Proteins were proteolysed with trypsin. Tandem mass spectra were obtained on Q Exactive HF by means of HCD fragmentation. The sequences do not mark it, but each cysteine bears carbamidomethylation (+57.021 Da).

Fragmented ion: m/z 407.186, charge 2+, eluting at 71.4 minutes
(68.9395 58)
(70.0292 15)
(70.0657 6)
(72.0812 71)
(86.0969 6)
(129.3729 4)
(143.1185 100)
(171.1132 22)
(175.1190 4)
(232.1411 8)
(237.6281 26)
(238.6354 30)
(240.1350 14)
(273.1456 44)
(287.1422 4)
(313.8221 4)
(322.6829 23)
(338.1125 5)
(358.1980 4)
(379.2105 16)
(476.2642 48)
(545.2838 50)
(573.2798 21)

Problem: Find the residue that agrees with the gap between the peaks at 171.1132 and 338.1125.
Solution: The spacing comes out at 166.9993. That corresponds to serine (S) with phosphorylation, residue mass 166.9984.

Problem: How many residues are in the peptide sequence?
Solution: The peptide is 7 residues long.

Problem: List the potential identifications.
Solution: AVS(+79.97)PFGR (prob. 99%)

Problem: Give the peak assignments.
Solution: 70.0657 is imm P; 72.0812 is imm V; 143.1185 is a2; 171.1132 is b2; 175.1190 is y1; 232.1411 is y2; 238.6354 is y4 2+; 240.1350 is b3-H3PO4; 273.1456 is y5-H3PO4 2+; 322.6829 is y6-H3PO4 2+; 338.1125 is b3; 358.1980 is p-H3PO4 2+; 379.2105 is y3; 476.2642 is y4; 545.2838 is y5-H3PO4

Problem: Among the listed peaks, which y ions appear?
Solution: y1, y2, y3 and y4.